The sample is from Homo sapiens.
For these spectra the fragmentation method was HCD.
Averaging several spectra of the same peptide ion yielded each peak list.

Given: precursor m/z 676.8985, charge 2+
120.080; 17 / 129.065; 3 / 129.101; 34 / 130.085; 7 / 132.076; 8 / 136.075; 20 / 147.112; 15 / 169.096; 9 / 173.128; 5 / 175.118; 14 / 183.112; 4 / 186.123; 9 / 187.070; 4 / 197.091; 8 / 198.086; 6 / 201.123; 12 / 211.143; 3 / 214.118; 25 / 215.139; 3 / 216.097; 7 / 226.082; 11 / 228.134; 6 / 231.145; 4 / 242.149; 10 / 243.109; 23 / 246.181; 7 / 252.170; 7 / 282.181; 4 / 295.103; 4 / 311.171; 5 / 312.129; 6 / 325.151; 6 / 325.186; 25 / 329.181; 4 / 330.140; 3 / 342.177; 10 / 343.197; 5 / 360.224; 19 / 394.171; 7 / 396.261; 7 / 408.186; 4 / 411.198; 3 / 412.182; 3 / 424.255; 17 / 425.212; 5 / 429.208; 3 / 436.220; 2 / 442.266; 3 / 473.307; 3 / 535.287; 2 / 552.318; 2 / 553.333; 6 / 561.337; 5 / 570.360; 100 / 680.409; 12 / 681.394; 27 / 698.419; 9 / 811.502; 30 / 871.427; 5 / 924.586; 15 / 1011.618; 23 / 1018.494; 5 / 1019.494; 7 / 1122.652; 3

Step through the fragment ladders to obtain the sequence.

From precursor m/z 676.8985 and charge 2+, the neutral mass comes to 1351.782 Da.

Take water plus a proton (19.018) as the start and read the y series from the C-terminus:
y1 147.112: +128.094 = K
y2 246.181: +99.069 = V
y3 360.224: +114.043 = N
y4 473.307: +113.083 = L/I
y5 570.360: +97.053 = P
y6 698.419: +128.059 = Q
y7 811.502: +113.083 = L/I
y8 924.586: +113.084 = L/I
y9 1011.618: +87.032 = S
Gap between the last y ion and the whole peptide (MH+): 341.17 = a gap of unknown composition

From a start of one proton (1.007), the b ions read from the N-terminal end:
b2 214.118: +213.111 = perhaps G + R, or N + V (order unknown)
b3 342.177: +128.059 = Q
b4 429.208: +87.031 = S

Sequence with mass gaps: <213.111>QSLLQPLNVK. Each L may be isoleucine.

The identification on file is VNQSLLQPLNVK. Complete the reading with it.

Gap 213.111 -> VN (213.111)
Whole peptide: calculated 1351.782 Da, measured 1351.782.

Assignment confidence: very high, 99%
Annotated peaks: y1 +K at 147.112, y2 +V at 246.181, y3 +N at 360.224, y4 +L at 473.307, y5 +P at 570.360, y6 +Q at 698.419, y7 +L at 811.502, y8 +L at 924.586, y9 +S at 1011.618, b2 +VN at 214.118, b3 +Q at 342.177, b4 +S at 429.208, y1-H2O at 129.101, y1-NH3 at 130.085, y3-NH3 at 343.197, y5-NH3 at 553.333, y6-NH3 at 681.394, y10-NH3 at 1122.652, y10-H2O++ at 561.337, b2-NH3 at 197.091, b3-NH3 at 325.151, b4-H2O at 411.198, b4-NH3 at 412.182, a2 at 186.123, internal-SL-CO at 173.128, internal-SL-H2O at 183.112, internal-QS-H2O at 198.086, internal-SL at 201.123, internal-PL at 211.143, internal-QS at 216.097, internal-LN at 228.134, internal-LQ at 242.149, internal-NQ at 243.109, internal-QSL-H2O at 311.171, internal-NQS-H2O at 312.129, internal-PLN at 325.186, internal-QSL at 329.181, internal-NQS at 330.140, internal-PLNV at 424.255, internal-QSLL at 442.266